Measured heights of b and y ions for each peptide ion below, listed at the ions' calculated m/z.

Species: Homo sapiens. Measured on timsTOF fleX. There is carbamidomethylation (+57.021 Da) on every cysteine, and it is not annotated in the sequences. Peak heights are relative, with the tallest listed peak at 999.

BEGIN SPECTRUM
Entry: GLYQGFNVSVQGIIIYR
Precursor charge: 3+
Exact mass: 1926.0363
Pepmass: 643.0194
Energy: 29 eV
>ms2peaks
#1 [338.182,494] = y2
#2 [451.266,448] = y3
#3 [519.256,517] = b5
#4 [564.350,505] = y4
#5 [666.325,792] = b6
#6 [734.456,287] = y6
#7 [780.367,287] = b7
#8 [797.441,999] = y14++
#9 [862.515,723] = y7
#10 [878.973,459] = y15++
#11 [961.583,620] = y8
#12 [966.468,103] = b9
#13 [1048.615,562] = y9
#14 [1065.536,390] = b10
#15 [1261.726,379] = y11
END SPECTRUM

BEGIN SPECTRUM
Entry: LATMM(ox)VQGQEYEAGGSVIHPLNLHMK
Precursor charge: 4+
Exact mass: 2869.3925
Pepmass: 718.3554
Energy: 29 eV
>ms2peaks
#1 [417.217,515] = b4
#2 [495.271,554] = y8++
#3 [551.813,429] = y9++
#4 [564.252,398] = b5
#5 [642.339,507] = y5
#6 [644.863,367] = y11++
#7 [663.320,382] = b6
#8 [673.374,812] = y12++
#9 [701.885,687] = y13++
#10 [737.403,999] = y14++
#11 [791.379,429] = b7
#12 [801.925,648] = y15++
#13 [848.400,86] = b8
#14 [852.476,203] = y7
#15 [883.456,632] = y16++
#16 [947.978,320] = y17++
#17 [976.459,265] = b9
#18 [989.535,289] = y8
#19 [1040.518,421] = y19++
#20 [1102.619,367] = y9
#21 [1105.502,406] = b10
#22 [1268.565,86] = b11
END SPECTRUM

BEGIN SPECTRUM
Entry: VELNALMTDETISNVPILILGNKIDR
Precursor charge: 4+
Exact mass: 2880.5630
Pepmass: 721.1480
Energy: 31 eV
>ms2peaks
#1 [456.245,287] = b4
#2 [626.393,999] = y11++
#3 [640.366,62] = b6
#4 [702.389,300] = y6
#5 [771.407,325] = b7
#6 [776.464,331] = y14++
#7 [815.473,262] = y7
#8 [833.007,443] = y15++
#9 [1041.641,293] = y9
#10 [1217.572,262] = b11
#11 [1251.778,337] = y11
END SPECTRUM

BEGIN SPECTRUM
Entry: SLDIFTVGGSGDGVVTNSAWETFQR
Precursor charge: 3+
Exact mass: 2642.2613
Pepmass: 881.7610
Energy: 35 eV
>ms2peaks
#1 [316.150,557] = b3
#2 [429.234,725] = b4
#3 [450.246,284] = y3
#4 [551.294,95] = y4
#5 [576.303,536] = b5
#6 [677.350,799] = b6
#7 [680.336,631] = y5
#8 [776.419,568] = b7
#9 [833.440,484] = b8
#10 [866.416,999] = y6
#11 [890.462,326] = b9
#12 [905.921,620] = y17++
#13 [934.432,873] = y18++
#14 [937.453,547] = y7
#15 [983.966,463] = y19++
#16 [1024.485,568] = y8
#17 [1108.024,599] = y21++
#18 [1138.528,242] = y9
#19 [1149.542,526] = b12
#20 [1164.566,263] = y22++
#21 [1239.575,400] = y10
#22 [1305.632,484] = b14
#23 [1338.644,273] = y11
#24 [1505.748,231] = b16
END SPECTRUM

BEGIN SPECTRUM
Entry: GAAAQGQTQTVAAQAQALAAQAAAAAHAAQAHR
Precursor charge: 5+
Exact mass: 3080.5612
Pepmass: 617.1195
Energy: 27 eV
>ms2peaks
#1 [271.140,504] = b4
#2 [312.178,521] = y2
#3 [573.300,912] = y12++
#4 [582.311,235] = y5
#5 [637.329,330] = y13++
#6 [672.848,434] = y14++
#7 [685.326,452] = b8
#8 [708.366,817] = y15++
#9 [764.908,999] = y16++
#10 [790.407,235] = y7
#11 [800.427,426] = y17++
#12 [861.444,313] = y8
#13 [864.456,495] = y18++
#14 [899.975,599] = y19++
#15 [914.433,235] = b10
#16 [1003.518,408] = y10
#17 [1013.501,304] = b11
#18 [1074.555,287] = y11
END SPECTRUM

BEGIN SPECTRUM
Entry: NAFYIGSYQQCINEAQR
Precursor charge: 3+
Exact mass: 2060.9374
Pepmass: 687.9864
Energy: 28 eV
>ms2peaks
#1 [333.156,280] = b3
#2 [374.215,251] = y3
#3 [496.219,227] = b4
#4 [503.257,328] = y4
#5 [509.740,333] = y8++
#6 [609.303,256] = b5
#7 [617.300,999] = y5
#8 [666.325,208] = b6
#9 [698.817,314] = y11++
#10 [727.328,58] = y12++
#11 [730.384,550] = y6
#12 [753.357,154] = b7
#13 [783.870,381] = y13++
#14 [865.402,338] = y14++
#15 [890.415,357] = y7
#16 [916.420,217] = b8
#17 [938.936,420] = y15++
#18 [1018.473,203] = y8
#19 [1044.479,111] = b9
#20 [1146.532,236] = y9
#21 [1453.649,188] = y12
END SPECTRUM

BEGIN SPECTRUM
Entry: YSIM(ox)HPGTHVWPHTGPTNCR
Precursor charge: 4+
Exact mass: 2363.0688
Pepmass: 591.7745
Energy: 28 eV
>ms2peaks
#1 [364.187,774] = b3
#2 [471.714,999] = y8++
#3 [511.222,687] = b4
#4 [520.241,999] = y9++
#5 [550.240,344] = y4
#6 [570.269,784] = b10++
#7 [647.293,204] = y5
#8 [648.281,408] = b5
#9 [704.314,322] = y6
#10 [711.835,806] = b12++
#11 [805.362,247] = y7
#12 [858.905,494] = y15++
#13 [859.399,741] = b15++
#14 [927.434,752] = y16++
#15 [942.421,612] = y8
#16 [1039.474,107] = y9
#17 [1040.462,440] = b9
#18 [1225.553,204] = y10
END SPECTRUM

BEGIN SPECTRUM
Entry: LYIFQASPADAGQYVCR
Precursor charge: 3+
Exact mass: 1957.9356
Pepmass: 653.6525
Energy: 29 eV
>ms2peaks
#1 [299.144,640] = y4++
#2 [335.150,281] = y2
#3 [363.174,766] = y5++
#4 [390.239,921] = b3
#5 [434.218,320] = y3
#6 [484.716,970] = y8++
#7 [520.235,883] = y9++
#8 [537.307,718] = b4
#9 [568.761,650] = y10++
#10 [597.281,989] = y4
#11 [612.277,708] = y11++
#12 [647.796,427] = y12++
#13 [665.366,766] = b5
#14 [711.825,553] = y13++
#15 [725.340,844] = y5
#16 [736.403,562] = b6
#17 [782.361,669] = y6
#18 [785.359,679] = y14++
#19 [823.435,999] = b7
#20 [853.398,611] = y7
#21 [920.488,902] = b8
#22 [968.425,795] = y8
#23 [1039.463,339] = y9
#24 [1106.552,436] = b10
#25 [1136.515,873] = y10
#26 [1177.589,485] = b11
#27 [1223.547,398] = y11
#28 [1234.610,301] = b12
#29 [1294.584,475] = y12
#30 [1362.669,330] = b13
END SPECTRUM

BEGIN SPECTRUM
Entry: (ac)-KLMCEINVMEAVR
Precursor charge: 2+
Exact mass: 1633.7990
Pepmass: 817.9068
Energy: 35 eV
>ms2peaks
#1 [605.308,185] = y5
#2 [704.376,148] = y6
#3 [817.395,527] = b6
#4 [818.419,999] = y7
#5 [931.438,345] = b7
#6 [1030.506,124] = b8
#7 [1161.547,203] = b9
#8 [1351.617,137] = y11
#9 [1460.695,113] = b12
#10 [1464.701,121] = y12
END SPECTRUM

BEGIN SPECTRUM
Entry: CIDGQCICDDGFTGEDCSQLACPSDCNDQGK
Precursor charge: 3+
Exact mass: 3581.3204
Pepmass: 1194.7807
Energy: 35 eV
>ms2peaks
#1 [447.220,309] = y4
#2 [590.721,999] = y10++
#3 [746.811,73] = y13++
#4 [790.327,406] = y14++
#5 [836.320,162] = y7
#6 [847.344,374] = b7
#7 [992.378,309] = y17++
#8 [1007.374,382] = b8
#9 [1020.405,171] = y9
#10 [1071.412,374] = y19++
#11 [1122.401,260] = b9
#12 [1144.946,333] = y20++
#13 [1173.457,398] = y21++
#14 [1180.436,536] = y10
#15 [1251.473,300] = y11
#16 [1288.484,487] = y23++
#17 [1364.557,552] = y12
#18 [1368.499,406] = y24++
#19 [1441.518,73] = b12
#20 [1542.566,349] = b13
END SPECTRUM

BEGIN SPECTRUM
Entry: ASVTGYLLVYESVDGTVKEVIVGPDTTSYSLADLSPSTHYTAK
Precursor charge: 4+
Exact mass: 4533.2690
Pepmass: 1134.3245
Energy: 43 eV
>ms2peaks
#1 [482.261,999] = y4
#2 [579.277,500] = b6
#3 [619.320,552] = y5
#4 [692.361,355] = b7
#5 [805.445,368] = b8
#6 [904.452,828] = y8
#7 [904.514,579] = b9
#8 [1056.049,276] = b20++
#9 [1067.577,486] = b10
#10 [1106.524,762] = y21++
#11 [1112.591,841] = b21++
#12 [1190.636,250] = b23++
END SPECTRUM

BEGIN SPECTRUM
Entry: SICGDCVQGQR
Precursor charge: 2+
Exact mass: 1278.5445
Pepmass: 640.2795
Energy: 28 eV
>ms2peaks
#1 [360.199,613] = y3
#2 [361.154,633] = b3
#3 [488.258,504] = y4
#4 [533.202,247] = b5
#5 [587.326,425] = y5
#6 [693.233,534] = b6
#7 [747.357,752] = y6
#8 [792.302,465] = b7
#9 [862.384,999] = y7
#10 [919.405,485] = y8
#11 [920.360,366] = b8
#12 [1079.436,564] = y9
END SPECTRUM

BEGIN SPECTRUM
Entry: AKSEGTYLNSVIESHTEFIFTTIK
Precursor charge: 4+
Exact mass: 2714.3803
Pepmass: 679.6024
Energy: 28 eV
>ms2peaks
#1 [416.214,468] = b4
#2 [425.719,606] = b8++
#3 [462.292,670] = y4
#4 [473.235,701] = b5
#5 [526.256,903] = b10++
#6 [550.305,574] = y9++
#7 [574.283,680] = b6
#8 [609.361,829] = y5
#9 [662.351,659] = y11++
#10 [726.872,659] = y12++
#11 [737.346,893] = b7
#12 [783.414,999] = y13++
#13 [832.948,755] = y14++
#14 [850.430,106] = b8
#15 [869.513,500] = y7
#16 [876.464,829] = y15++
#17 [933.486,967] = y16++
#18 [964.473,574] = b9
#19 [990.028,531] = y17++
#20 [997.479,893] = b18++
#21 [998.556,574] = y8
#22 [1051.505,839] = b10
#23 [1071.560,606] = y18++
#24 [1150.574,106] = b11
#25 [1452.737,266] = y12
END SPECTRUM